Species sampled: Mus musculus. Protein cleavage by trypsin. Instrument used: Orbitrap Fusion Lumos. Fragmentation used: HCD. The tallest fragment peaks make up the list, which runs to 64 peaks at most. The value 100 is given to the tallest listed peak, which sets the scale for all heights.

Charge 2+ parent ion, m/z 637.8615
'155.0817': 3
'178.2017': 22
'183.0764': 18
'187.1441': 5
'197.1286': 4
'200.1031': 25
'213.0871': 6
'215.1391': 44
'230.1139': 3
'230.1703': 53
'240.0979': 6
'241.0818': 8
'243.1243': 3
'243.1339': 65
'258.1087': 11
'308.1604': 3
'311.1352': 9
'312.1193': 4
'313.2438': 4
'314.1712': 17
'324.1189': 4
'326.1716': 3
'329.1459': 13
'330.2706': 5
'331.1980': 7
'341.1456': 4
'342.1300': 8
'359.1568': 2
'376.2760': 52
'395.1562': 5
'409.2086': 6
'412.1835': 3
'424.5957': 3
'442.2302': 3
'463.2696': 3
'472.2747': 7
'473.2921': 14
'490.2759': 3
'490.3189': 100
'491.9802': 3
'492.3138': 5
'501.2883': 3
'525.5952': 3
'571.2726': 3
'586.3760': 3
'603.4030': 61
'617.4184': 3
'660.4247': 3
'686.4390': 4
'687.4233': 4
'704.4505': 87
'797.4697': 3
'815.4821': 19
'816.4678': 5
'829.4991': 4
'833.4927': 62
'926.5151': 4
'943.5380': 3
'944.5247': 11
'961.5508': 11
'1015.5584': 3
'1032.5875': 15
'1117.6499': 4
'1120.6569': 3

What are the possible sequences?
LEAQETLNK[TMT6plex], confident, 99%

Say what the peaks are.
376.28 [y1], 490.32 [y2], 603.40 [y3], 704.45 [y4], 833.49 [y5], 961.55 [y6], 1032.59 [y7], 243.13 [b2], 314.17 [b3], 442.23 [b4], 571.27 [b5], 473.29 [y2-NH3], 586.38 [y3-NH3], 686.44 [y4-H2O], 687.42 [y4-NH3], 815.48 [y5-H2O], 816.47 [y5-NH3], 943.54 [y6-H2O], 944.52 [y6-NH3], 472.27 [y6-H2O²⁺], 1015.56 [y7-NH3], 215.14 [a2], 200.10 [internal AQ], 230.11 [internal QE-CO], 240.10 [internal QE-H2O], 258.11 [internal QE], 311.14 [internal EAQ-H2O], 329.15 [internal EAQ], 341.15 [internal QET-H2O], 359.16 [internal QET], 230.17 [whole tag]

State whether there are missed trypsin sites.
None.

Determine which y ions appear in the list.
y1, y2, y3, y4, y5, y6 and y7.